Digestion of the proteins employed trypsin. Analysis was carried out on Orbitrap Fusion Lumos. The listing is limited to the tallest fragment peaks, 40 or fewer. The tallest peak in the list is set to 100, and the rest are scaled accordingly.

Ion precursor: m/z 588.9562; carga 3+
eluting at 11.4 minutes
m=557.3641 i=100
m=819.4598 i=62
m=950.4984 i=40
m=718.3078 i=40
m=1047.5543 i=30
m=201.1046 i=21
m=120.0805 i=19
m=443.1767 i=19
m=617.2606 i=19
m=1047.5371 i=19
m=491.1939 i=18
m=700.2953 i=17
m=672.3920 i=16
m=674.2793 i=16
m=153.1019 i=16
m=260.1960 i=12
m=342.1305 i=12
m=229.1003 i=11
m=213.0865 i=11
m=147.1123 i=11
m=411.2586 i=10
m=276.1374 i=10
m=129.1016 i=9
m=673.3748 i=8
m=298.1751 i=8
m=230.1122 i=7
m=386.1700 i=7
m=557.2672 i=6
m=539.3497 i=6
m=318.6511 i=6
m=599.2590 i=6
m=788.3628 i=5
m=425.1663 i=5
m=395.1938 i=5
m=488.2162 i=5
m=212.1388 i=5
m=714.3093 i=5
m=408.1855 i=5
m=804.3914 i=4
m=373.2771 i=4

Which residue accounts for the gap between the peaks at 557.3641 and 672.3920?
The separation is 115.0279, consistent with aspartate (D) at residue mass 115.0269.

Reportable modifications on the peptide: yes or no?
Yes. To be listed: oxidation on M1.

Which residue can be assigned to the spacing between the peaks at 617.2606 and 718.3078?
For a gap of 101.0472, the match is threonine (T), with residue mass 101.0477.

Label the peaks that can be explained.
147.1123 (y1 +K), 260.1960 (y2 +L), 373.2771 (y3 +L), 557.3641 (y5 +PS), 672.3920 (y6 +D), 819.4598 (y7 +F), 950.4984 (y8 +M), 1047.5543 (y9 +P), 276.1374 (b2 +M(ox)K), 488.2162 (b4 +PD), 617.2606 (b5 +E), 718.3078 (b6 +T), 408.1855 (b7^2 +P), 129.1016 (y1-H2O), 539.3497 (y5-H2O), 212.1388 (b2-CH4SO), 700.2953 (b6-H2O), 201.1046 (int(PM-CO)), 213.0865 (int(PD)), 229.1003 (int(PM)), 298.1751 (int(PSL)), 342.1305 (int(PDE)), 411.2586 (int(PSLL)), 443.1767 (int(PDET)), 491.1939 (int(PMFD)), 120.0805 (Imm-F)

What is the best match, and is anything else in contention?
M(ox)KPDETPMFDPSLLK
Reliability: high, 99%

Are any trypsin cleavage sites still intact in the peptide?
No.

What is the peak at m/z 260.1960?
The identity of the m/z 260.1960 peak is y2: the last 2 residues (LK), charge 1+.

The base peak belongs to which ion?
At m/z 557.3641: y5, corresponding to the last 5 residues (PSLLK), charge 1+.